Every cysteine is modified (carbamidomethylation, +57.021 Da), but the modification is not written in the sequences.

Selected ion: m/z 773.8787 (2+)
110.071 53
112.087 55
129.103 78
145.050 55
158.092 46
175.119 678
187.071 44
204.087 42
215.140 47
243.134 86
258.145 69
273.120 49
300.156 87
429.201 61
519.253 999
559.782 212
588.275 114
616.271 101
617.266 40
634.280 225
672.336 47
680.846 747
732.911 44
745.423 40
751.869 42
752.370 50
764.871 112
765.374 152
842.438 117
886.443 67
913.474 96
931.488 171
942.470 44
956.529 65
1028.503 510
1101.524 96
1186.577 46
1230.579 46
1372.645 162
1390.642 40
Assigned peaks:
| m/z | ion |
|---|---|
| 175.119 | y(1) |
| 519.253 | y(4) |
| 634.280 | y(5) |
| 559.782 | y(9)^2+ |
| 680.846 | y(11)^2+ |
| 187.071 | b(2) |
| 300.156 | b(3) |
| 429.201 | b(4) |
| 913.474 | b(8) |
| 1028.503 | b(9) |
| 1372.645 | b(12) |
| 158.092 | y(1)-NH3 |
| 273.120 | y(2)-NH3 |
| 616.271 | y(5)-H2O |
| 886.443 | y(7)-NH3 |
| 1101.524 | y(9)-NH3 |
| 1230.579 | y(10)-NH3 |
| 672.336 | y(11)-NH3^2+ |
| 764.871 | precursor-H2O^2+ |
| 215.140 | internal-LE-CO |
| 243.134 | internal-LE |
| 112.087 | imm R-NH3 |
| 765.374 | precursor-H2O^2+ 13C |
Rank 1: ADLESQLRDTQDR [99%]
PTMs: none; Formula: C61H103N21O26; Precursor mass error: +2.9 ppm; Backbone bonds with an ion: 6 of 12; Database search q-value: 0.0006; Protein: Myosin heavy chain isoform L (Mhc, A0A1B1NJ80); Neutral mass: 1545.743 Da; Residues the ladder does not order: A1-D2, S5-R8, T10-D12

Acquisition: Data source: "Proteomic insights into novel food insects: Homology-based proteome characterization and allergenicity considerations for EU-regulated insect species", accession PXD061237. The sample: material: dried whole insect powder. Protease for the digest: trypsin. MS/MS acquired on Q Exactive HF.